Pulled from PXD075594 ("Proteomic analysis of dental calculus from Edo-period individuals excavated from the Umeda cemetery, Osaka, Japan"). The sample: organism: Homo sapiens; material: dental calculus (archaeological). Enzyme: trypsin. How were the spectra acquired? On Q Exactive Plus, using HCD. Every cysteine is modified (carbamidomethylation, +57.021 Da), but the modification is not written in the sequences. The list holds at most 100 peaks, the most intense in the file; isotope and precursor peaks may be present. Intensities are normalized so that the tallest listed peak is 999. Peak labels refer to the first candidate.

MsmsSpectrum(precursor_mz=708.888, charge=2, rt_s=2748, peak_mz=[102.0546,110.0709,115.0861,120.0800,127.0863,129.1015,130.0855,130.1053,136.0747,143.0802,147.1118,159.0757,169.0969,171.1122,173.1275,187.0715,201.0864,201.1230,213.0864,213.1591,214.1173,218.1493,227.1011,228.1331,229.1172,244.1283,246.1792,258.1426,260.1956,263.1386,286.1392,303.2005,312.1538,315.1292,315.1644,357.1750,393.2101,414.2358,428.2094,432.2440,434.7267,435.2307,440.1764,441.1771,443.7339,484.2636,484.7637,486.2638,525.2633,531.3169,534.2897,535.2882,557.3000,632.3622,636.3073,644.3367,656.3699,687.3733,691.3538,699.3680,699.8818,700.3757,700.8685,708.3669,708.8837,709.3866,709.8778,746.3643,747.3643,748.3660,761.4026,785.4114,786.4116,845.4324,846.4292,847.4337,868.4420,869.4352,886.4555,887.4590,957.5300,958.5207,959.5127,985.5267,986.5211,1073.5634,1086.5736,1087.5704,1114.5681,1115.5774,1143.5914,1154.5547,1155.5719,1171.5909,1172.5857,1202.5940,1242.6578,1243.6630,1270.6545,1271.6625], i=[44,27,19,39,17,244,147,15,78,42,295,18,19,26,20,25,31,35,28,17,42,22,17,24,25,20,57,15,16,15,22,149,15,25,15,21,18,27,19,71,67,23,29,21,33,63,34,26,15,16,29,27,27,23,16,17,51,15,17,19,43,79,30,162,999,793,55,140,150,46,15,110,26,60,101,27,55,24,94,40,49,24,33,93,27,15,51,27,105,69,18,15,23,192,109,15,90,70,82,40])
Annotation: 147.1118 y1 +K, 246.1792 y2 +V, 303.2005 y3 +G, 432.2440 y4 +E, 531.3169 y5 +V, 632.3622 y6 +T, 761.4026 y7 +E, 486.2638 b4, 557.3000 b5 +A, 656.3699 b6 +V, 785.4114 b7 +E, 393.2101 b7^2, 886.4555 b8 +T, 443.7339 b8^2, 985.5267 b9 +V, 1114.5681 b10 +E, 1171.5909 b11 +G, 1270.6545 b12 +V, 129.1015 y1-H2O, 130.0855 y1-NH3, 414.2358 y4-H2O, 1143.5914 y11-H2O, 1242.6578 y12-H2O, 868.4420 b8-H2O, 434.7267 b8-H2O^2, 484.2636 b9-H2O^2, 1154.5547 b11-NH3, 957.5300 a9, 1086.5736 a10, 699.8818 precursor-H2O^2, 700.3757 precursor-NH3^2, 708.8837 precursor^2, 159.0757 EG-CO internal, 171.1122 AV internal, 173.1275 VT-CO internal, 187.0715 EG internal, 201.0864 EA internal, 201.1230 VT internal, 229.1172 VE internal, 286.1392 VEG internal, 102.0546 E immonium, 130.1053 y1-H2O M+1, 435.2307 b8-H2O^2 M+1, 484.7637 b9-H2O^2 M+1, 709.3866 precursor^2 M+1, 786.4116 b7 M+1, 887.4590 b8 M+1, 1087.5704 a10 M+1, 1115.5774 b10 M+1, 1172.5857 b11 M+1, 1243.6630 y12-H2O M+1, 1271.6625 b12 M+1
Plausible peptides:
1) RVTEAVETVEGVK: 0.99
PTMs: none | Elemental formula: C60H105N17O22 | Explained intensity: 74% | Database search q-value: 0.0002